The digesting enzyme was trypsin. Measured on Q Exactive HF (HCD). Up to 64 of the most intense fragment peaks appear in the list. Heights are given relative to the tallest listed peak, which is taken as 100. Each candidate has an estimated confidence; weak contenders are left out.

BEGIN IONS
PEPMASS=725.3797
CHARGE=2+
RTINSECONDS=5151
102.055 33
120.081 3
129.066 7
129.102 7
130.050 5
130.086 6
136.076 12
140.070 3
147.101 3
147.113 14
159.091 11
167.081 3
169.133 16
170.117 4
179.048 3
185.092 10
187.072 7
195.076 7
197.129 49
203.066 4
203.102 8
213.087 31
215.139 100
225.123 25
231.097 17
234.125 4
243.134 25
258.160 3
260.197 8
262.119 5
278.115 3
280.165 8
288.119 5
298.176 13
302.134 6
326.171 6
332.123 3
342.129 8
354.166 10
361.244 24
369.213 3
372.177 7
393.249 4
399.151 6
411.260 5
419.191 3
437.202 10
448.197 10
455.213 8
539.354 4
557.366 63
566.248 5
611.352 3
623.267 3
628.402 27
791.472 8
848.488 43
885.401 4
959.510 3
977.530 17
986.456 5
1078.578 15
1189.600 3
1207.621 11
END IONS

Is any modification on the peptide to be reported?
No modifications to list.

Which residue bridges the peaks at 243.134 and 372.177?
The gap is 129.043, which matches glutamate (E), residue mass 129.043.

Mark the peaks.
| m/z | ion |
|---|---|
| 147.113 | y1 |
| 260.197 | y2 |
| 361.244 | y3 |
| 557.366 | y5 |
| 628.402 | y6 |
| 791.472 | y7 |
| 848.488 | y8 |
| 977.530 | y9 |
| 1078.578 | y10 |
| 1207.621 | y11 |
| 243.134 | b2 |
| 372.177 | b3 |
| 129.102 | y1-H2O |
| 130.086 | y1-NH3 |
| 539.354 | y5-H2O |
| 1189.600 | y11-H2O |
| 225.123 | b2-H2O |
| 354.166 | b3-H2O |
| 455.213 | b4-H2O |
| 102.055 | a1 |
| 215.139 | a2 |
| 169.133 | internal PV-CO |
| 187.072 | internal EG |
| 197.129 | internal PV |
| 203.102 | internal ET-CO |
| 213.087 | internal ET-H2O |
| 231.097 | internal ET |
| 280.165 | internal PVT-H2O |
| 288.119 | internal TEG |
| 298.176 | internal PVT |
| 369.213 | internal APVT |
| 411.260 | internal PVTL |
| 136.076 | immonium Y |

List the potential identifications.
- EIETEGYAPVTLK (very strong, 99%)

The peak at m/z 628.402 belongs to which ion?
You are looking at y6 at m/z 628.402, which corresponds to the last 6 residues (APVTLK), charge 1+.

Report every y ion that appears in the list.
y1, y2, y3, y5, y6, y7, y8, y9, y10 and y11.